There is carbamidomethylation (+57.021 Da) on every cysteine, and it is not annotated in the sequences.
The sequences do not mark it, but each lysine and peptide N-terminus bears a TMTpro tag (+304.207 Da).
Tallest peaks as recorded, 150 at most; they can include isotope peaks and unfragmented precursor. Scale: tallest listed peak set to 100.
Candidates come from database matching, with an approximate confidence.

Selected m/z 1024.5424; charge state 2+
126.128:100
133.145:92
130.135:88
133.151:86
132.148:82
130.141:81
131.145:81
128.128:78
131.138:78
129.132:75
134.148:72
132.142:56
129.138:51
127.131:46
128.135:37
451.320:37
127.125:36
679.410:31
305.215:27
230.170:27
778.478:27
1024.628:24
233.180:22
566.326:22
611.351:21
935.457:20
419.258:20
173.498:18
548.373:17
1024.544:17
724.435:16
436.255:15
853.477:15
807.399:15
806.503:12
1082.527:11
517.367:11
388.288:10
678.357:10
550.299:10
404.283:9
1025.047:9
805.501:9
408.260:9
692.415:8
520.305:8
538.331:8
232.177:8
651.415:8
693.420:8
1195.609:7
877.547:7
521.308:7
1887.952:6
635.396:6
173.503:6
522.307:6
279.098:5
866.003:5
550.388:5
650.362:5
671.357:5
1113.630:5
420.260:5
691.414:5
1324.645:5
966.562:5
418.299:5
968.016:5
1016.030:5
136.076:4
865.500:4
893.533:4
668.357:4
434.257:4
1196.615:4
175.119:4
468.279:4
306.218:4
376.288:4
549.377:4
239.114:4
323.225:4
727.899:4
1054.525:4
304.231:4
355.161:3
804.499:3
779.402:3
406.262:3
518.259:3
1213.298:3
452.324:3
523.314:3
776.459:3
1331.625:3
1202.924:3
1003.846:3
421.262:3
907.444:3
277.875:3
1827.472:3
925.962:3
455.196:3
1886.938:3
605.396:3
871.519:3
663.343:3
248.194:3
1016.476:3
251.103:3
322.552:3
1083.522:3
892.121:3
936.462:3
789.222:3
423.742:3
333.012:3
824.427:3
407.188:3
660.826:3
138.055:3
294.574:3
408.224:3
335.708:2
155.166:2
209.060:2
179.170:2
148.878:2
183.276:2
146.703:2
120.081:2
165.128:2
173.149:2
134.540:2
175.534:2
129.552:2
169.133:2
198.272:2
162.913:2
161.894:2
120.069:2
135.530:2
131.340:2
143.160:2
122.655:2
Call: MNQEQFIELCK (99%)
Chemical formula: C77[13C]14H148N18[15N]4O26S2
Monoisotopic mass: 2047.0728 Da
Precursor error: -1.2 ppm
Share of listed intensity explained: 71%
Bond coverage: 10 of 10
Measured neutral mass: 2047.070 Da
Residues the ladder does not order: none
Marked peaks: 451.320 = y1; 611.351 = y2; 724.435 = y3; 853.477 = y4; 966.562 = y5; 1113.630 = y6; 436.255 = b1; 550.299 = b2; 678.357 = b3; 807.399 = b4; 935.457 = b5; 1082.527 = b6; 1195.609 = b7; 1324.645 = b8; 408.260 = a1; 650.362 = a3; 779.402 = a4; 1054.525 = a6; 1016.030 = p-NH3 2+; 1024.544 = p 2+; 518.259 = EQFI internal; 120.081 = immonium F; 305.215 = whole tag; 126.128 = reporter; 127.125 = reporter; 127.131 = reporter; 128.128 = reporter; 128.135 = reporter; 129.132 = reporter; 129.138 = reporter; 130.135 = reporter; 130.141 = reporter; 131.138 = reporter; 131.145 = reporter; 132.142 = reporter; 132.148 = reporter; 133.145 = reporter; 133.151 = reporter; 134.148 = reporter; 306.218 = whole tag iso1; 452.324 = y1 iso1; 936.462 = b5 iso1; 1025.047 = p 2+ iso1; 1083.522 = b6 iso1; 1196.615 = b7 iso1

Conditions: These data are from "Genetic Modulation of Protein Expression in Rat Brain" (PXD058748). The specimen is from Rattus norvegicus. Sample conditions: material: whole brain. Cleavage enzyme: trypsin. Instrument: Orbitrap Fusion, HCD.